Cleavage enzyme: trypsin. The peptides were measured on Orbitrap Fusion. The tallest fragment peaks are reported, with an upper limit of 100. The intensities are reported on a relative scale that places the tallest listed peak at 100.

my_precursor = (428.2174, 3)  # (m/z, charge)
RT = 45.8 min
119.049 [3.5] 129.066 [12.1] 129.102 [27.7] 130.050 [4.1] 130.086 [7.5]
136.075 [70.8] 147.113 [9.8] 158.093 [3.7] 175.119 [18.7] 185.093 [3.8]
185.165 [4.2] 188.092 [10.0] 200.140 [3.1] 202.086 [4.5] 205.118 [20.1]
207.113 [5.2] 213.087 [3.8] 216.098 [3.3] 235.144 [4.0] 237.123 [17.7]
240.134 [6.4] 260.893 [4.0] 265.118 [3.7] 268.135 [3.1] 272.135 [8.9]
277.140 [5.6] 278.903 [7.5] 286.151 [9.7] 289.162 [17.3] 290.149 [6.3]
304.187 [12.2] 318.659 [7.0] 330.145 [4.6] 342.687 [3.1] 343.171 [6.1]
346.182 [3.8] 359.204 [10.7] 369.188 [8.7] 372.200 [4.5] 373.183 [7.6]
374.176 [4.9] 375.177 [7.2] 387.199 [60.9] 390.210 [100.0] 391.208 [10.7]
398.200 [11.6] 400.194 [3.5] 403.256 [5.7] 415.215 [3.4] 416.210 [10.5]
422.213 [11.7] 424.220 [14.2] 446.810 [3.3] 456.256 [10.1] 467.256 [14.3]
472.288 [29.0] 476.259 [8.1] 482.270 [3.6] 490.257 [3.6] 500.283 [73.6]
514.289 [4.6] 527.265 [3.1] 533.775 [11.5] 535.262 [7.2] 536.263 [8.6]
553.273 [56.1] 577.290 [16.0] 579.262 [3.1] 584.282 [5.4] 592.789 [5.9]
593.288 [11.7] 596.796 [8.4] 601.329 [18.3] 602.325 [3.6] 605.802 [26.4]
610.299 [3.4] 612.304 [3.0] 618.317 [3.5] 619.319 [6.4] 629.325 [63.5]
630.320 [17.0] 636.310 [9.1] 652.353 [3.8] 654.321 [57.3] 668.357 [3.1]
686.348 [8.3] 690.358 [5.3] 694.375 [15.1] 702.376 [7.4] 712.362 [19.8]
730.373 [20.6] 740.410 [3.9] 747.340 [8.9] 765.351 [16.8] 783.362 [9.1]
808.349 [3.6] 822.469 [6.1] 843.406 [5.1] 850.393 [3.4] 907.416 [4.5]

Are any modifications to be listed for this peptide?
None.

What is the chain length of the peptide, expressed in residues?
A total of 10 residues.

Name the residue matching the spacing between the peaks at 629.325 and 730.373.
The distance between the peaks is 101.048, which fits the residue mass of threonine (T), 101.048.

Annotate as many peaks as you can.
390.21 -> y3, 500.28 -> b4, 136.08 -> immonium Y, 629.33 -> b5, 387.20 -> b3, 654.32 -> y5, 553.27 -> y4, 472.29 -> a4, 730.37 -> b6, 712.36 -> b6-H2O, 175.12 -> y1, 601.33 -> a5, 237.12 -> TY-CO internal, 289.16 -> y2, 765.35 -> y6-H2O, 422.21 -> p-H2O+++, 359.20 -> a3, 286.15 -> b2, 783.36 -> y6, 636.31 -> y5-H2O, 272.14 -> y2-NH3, 369.19 -> b3-H2O, 373.18 -> y3-NH3, 702.38 -> a6, 535.26 -> y4-H2O, 318.66 -> y5-H2O++, 277.14 -> y4++, 372.20 -> y3-H2O, 265.12 -> TY internal, 158.09 -> y1-NH3, 482.27 -> b4-H2O, 216.10 -> TN internal, 612.30 -> b5-NH3

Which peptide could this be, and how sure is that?
RETLETYTNR - 99%

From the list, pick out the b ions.
b2, b3, b4, b5 and b6.

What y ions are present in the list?
y1, y2, y3, y4, y5 and y6.

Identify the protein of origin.
Ribonuclease Y (rny, A0A3E2VJV6, Enterocloster citroniae), residues 431 to 440; number of other genes with the same peptide: 2.

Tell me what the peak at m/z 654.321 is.
Ion: y5. m/z: 654.321. Corresponds to the last 5 residues (TYTNR), charge 1+.